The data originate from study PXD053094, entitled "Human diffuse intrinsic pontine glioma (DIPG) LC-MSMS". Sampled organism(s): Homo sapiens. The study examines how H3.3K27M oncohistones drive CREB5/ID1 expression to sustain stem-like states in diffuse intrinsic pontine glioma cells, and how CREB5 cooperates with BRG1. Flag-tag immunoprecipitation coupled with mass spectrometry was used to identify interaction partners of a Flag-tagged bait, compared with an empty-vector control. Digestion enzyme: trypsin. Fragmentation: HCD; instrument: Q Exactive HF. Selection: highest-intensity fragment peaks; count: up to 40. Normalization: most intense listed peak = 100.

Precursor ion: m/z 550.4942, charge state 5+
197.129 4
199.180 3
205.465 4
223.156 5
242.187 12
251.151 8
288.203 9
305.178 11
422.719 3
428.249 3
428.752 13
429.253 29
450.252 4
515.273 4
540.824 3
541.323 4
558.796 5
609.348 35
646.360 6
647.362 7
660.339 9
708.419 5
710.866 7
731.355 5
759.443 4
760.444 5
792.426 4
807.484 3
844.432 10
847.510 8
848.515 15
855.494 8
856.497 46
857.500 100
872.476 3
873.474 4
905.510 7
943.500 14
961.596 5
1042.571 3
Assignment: FKHSSTEVLLSVTGEQYGRPISGQK (uncertain, 60%)
Measured neutral mass: 2747.435 Da
Peak assignments: 660.339 (y12²⁺); 710.866 (y13²⁺); 558.796 (y10-NH3²⁺); 515.273 (b9²⁺)